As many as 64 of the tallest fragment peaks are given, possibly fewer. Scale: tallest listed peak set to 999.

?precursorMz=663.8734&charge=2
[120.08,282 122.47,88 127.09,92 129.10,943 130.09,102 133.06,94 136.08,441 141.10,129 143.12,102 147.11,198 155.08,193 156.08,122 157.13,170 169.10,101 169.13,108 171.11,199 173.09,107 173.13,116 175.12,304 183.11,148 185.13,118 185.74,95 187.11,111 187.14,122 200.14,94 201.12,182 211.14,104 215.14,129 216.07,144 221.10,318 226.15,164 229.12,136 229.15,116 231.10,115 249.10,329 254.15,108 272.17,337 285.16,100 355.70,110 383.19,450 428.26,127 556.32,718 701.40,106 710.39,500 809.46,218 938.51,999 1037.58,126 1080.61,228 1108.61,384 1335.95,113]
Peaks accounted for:
- b4, 428.26
- b5 +Q, 556.32
- b7 +PG, 710.39
- b7++, 355.70
- b8 +V, 809.46
- b9 +E, 938.51
- b10 +V, 1037.58
- b11 +A, 1108.61
- y2-H2O, 201.12
- a11, 1080.61
- PGV internal, 254.15
- PGVE internal, 383.19
Call: RVTAQPGVEVAIS 99%
PTMs: none; Precursor mass error: +1.5 ppm; Explained intensity: 38%; Backbone bonds with an ion: 7 of 12; Peptide ends: one end was not made by the enzyme

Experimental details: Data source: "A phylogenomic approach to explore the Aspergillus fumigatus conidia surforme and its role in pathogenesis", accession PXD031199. Proteins were digested with trypsin. MS instrument: Q Exactive HF.